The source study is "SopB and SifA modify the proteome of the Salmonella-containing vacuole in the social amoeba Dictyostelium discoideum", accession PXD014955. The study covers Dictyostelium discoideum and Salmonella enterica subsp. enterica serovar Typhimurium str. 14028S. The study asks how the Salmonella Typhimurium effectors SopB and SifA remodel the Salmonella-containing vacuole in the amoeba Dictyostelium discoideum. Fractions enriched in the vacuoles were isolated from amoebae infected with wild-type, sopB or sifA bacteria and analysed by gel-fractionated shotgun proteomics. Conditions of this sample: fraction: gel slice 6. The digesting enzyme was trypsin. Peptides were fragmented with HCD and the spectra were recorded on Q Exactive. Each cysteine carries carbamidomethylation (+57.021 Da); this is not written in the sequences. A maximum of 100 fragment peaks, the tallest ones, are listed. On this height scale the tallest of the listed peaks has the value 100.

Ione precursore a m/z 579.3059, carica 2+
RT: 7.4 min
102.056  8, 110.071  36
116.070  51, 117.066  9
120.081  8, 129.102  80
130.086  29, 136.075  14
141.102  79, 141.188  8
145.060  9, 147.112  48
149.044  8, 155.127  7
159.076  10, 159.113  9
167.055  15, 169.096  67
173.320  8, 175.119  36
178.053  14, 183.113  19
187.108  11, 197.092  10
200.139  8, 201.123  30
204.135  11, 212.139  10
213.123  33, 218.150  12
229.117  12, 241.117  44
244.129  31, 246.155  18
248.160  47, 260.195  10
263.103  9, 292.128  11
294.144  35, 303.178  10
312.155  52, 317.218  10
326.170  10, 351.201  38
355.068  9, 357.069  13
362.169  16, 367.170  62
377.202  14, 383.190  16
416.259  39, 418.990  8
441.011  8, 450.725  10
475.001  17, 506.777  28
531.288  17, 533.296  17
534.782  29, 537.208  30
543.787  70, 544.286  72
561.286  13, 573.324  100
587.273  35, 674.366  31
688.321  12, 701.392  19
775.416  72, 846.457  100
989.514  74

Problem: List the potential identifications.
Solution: APE[+14.0157]ATTPVETK (good)

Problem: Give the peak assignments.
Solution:
ion	m/z
y1	147.112
y2	248.160
y3	377.202
y5	573.324
y6	674.366
y7	775.416
y8	846.457
y9	989.514
y10(2+)	543.787
b2	169.096
b3	312.155
b4	383.190
y1-H2O	129.102
y1-NH3	130.086
y10-H2O(2+)	534.782
b3-H2O	294.144
a2	141.102
internal VE-CO	201.123
internal PE[+14.0157]-CO	213.123
internal VE	229.117
internal PE[+14.0157]	241.117
internal PVE	326.170
imm(E)	102.056
y10(2+) iso1	544.286

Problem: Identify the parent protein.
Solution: Large ribosomal subunit protein uL5 (rpl11, P16168, Dictyostelium discoideum), residues 17 to 27.